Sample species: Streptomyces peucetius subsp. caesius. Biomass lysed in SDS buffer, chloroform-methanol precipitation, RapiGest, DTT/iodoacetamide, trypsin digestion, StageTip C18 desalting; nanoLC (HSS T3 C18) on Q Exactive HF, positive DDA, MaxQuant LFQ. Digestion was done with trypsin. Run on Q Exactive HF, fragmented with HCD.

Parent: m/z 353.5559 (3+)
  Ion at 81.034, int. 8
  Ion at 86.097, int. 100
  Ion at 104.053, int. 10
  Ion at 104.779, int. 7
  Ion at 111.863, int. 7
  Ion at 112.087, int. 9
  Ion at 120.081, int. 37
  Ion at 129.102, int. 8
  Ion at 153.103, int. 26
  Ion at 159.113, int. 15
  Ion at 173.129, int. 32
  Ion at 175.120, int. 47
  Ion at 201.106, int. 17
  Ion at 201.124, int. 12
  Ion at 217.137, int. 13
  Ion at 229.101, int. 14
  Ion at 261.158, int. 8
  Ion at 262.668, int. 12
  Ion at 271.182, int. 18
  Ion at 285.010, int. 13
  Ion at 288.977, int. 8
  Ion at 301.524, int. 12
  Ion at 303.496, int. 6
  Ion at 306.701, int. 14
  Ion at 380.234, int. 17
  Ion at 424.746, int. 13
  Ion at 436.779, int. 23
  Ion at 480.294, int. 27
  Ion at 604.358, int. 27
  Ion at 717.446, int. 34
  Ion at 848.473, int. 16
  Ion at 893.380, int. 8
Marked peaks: {"175.12": "y1 +R", "271.18": "y4++ +PLR", "306.70": "y5++ +A", "380.23": "y6++ +F", "436.78": "y7++ +L", "480.29": "y8++ +S", "262.67": "y4-NH3++", "159.11": "a2", "173.13": "internal-SL-CO", "201.12": "internal-SL", "261.16": "internal-LF", "86.10": "imm L/I", "112.09": "imm R-NH3", "120.08": "imm F"}
Putative IDs:
  VSLFAPLRR [99%]
Mods: none
Elemental formula: C49H83N15O11
Calculated monoisotopic mass: 1057.6396 Da
Precursor error: +5.9 ppm
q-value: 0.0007
Protein: Uncharacterized protein (OGH68_07305, A0ABY6I385)
Taxon: Streptomyces peucetius
Observed mass: 1057.646 Da